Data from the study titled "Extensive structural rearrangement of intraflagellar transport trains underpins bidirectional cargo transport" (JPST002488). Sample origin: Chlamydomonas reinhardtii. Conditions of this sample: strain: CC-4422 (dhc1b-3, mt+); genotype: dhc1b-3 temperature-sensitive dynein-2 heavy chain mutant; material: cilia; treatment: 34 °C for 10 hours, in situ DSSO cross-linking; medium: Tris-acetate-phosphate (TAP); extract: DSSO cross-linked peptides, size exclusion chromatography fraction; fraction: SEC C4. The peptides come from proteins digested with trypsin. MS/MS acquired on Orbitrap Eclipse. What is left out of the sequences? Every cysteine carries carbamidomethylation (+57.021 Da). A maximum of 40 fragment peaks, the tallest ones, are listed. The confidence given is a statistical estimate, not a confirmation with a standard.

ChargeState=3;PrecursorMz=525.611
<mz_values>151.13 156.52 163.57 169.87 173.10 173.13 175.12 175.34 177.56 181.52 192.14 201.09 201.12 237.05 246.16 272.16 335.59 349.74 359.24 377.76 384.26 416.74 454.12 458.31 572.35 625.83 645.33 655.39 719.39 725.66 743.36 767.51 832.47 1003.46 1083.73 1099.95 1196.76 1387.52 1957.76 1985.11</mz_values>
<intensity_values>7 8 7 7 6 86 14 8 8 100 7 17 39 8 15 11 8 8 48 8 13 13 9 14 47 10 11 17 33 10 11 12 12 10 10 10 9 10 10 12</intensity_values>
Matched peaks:
175.12 y1
246.16 y2
359.24 y3
458.31 y4
572.35 y5
719.39 y6
832.47 y7
416.74 y7++
201.12 b2
272.16 b3
743.36 b7
655.39 y6-CH4SO
173.13 a2
201.09 int(AE)
Suggested sequence: TVAEVENLM[Oxidation]NVIAR
Match probability: 0.99
Alternative assignments: none
Elemental formula: C66H115N19O23S
Explained intensity: 54%
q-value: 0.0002
Protein's organism: Chlamydomonas reinhardtii
Neutral mass: 1573.811 Da
Order not shown by the fragments: T1-V2, E4-N7